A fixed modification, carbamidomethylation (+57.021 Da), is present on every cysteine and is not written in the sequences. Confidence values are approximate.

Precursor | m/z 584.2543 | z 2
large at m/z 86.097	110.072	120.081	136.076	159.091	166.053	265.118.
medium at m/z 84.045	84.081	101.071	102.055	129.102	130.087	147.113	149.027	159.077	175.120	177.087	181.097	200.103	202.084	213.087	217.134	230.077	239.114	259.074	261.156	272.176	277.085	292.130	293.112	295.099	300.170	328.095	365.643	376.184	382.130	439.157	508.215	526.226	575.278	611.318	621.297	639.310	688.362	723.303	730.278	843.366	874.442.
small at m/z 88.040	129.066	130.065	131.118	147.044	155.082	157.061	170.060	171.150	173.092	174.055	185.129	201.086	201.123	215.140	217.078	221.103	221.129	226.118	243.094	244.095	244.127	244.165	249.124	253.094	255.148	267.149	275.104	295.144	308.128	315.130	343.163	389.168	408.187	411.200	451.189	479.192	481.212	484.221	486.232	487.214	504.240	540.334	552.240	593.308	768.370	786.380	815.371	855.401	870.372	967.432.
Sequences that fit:
1) HTTADIFSEM[+15.9949] | 0.99
Modifications: oxidation on M10
Formula: C49H74N12O19S
Calculated monoisotopic mass: 1166.4914 Da
Mass error: +2.3 ppm
Matched intensity: 36%
Species: Caenorhabditis elegans
Peak annotations: E-H2O immonium (84.045), L/I immonium (86.097), D immonium (88.040), E immonium (102.055), H immonium (110.072), F immonium (120.081), y1 (166.053), b2-H2O (221.103), b2 (239.114), y2-H2O (277.085), y2 (295.099), y3 (382.130), internal TTAD (389.168), b4 (411.200), b5-H2O (508.215), b5 (526.226), a6 (611.318), b6-H2O (621.297), b6 (639.310), b7-H2O (768.370), b7 (786.380), b8-H2O (855.401)

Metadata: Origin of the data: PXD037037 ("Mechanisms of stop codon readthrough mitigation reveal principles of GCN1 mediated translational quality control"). The study covers Caenorhabditis elegans and Homo sapiens. Digestion enzyme: trypsin. The instrument in this experiment was Q Exactive HF; ions were fragmented by HCD.